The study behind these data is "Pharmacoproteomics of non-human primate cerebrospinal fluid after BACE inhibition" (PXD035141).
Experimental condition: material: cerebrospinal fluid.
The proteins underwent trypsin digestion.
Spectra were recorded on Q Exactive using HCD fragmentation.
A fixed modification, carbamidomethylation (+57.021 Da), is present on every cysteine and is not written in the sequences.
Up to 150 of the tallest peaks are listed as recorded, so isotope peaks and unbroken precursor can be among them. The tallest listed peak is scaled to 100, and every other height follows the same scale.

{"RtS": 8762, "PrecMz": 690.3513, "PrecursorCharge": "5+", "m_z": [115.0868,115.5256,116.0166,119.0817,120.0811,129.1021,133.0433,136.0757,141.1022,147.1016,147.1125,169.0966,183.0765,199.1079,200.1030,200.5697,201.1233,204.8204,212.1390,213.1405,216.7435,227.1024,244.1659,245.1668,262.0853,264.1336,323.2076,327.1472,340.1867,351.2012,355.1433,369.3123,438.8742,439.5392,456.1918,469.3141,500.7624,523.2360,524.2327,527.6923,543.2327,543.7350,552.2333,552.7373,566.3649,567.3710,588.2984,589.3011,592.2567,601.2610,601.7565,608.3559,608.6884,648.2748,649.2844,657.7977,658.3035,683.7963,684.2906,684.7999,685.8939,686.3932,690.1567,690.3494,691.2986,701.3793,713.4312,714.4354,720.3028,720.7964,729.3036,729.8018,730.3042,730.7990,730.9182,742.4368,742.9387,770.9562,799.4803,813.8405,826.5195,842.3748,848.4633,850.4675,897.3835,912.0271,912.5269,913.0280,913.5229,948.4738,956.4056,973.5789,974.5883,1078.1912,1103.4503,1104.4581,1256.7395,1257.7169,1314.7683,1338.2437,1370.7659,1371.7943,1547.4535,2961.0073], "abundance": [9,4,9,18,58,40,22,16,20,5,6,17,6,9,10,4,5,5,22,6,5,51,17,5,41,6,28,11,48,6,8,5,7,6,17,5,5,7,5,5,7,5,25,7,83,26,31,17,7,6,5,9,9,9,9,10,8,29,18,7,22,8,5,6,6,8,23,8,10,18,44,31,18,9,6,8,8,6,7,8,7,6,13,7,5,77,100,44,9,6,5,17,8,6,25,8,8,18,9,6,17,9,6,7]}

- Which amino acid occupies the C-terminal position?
  K, lysine.

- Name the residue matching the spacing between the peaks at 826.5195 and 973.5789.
  A gap of 147.0594 fits phenylalanine (F), residue mass 147.0684.

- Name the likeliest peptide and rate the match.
  TCGGGSKPPTCPPCPAPELLGGPSVFLFPPKPK
Match probability: 99%
Lower-ranked matches: none

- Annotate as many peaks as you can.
  120.0811 immonium F, 129.1021 y1-H2O+, 133.0433 immonium C(cam), 141.1022 int. PA-CO, 147.1125 y1+, 169.0966 int. PA, 199.1079 int. PT, 227.1024 int. PE, 244.1659 y2+, 245.1668 y2+ iso1, 262.0853 b2+, 323.2076 int. KPP, 340.1867 int. PEL, 355.1433 int. CPP, 456.1918 int. PPTC, 469.3141 y4+, 523.2360 int. PPCPA, 543.2327 b11-H2O++, 543.7350 b11-H2O++ iso1, 552.2333 b11++, 552.7373 b11++ iso1, 566.3649 y5+, 567.3710 y5+ iso1, 608.3559 y17+++, 608.6884 y17+++ iso1, 648.2748 b7+, 649.2844 b13++, 685.8939 y13++, 686.3932 y13++ iso1, 690.3494 prec^5, 713.4312 y6+, 714.4354 y6+ iso1, 720.3028 b14-H2O++, 720.7964 b14-NH3++, 729.3036 b14++, 729.8018 b14++ iso1, 730.3042 b14++ iso2, 742.4368 y14++, 742.9387 y14++ iso1, 826.5195 y7+, 842.3748 b9+, 912.0271 y17++, 912.5269 y17++ iso1, 913.0280 y17++ iso2, 913.5229 y17++ iso3, 973.5789 y8+, 974.5883 y8+ iso1, 1103.4503 b11+, 1104.4581 b11+ iso1, 1256.7395 y11+, 1370.7659 y13+

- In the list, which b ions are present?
  b2, b7, b9, b11, b13 and b14.

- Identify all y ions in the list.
  y1, y2, y4, y5, y6, y7, y8, y11, y13, y14 and y17.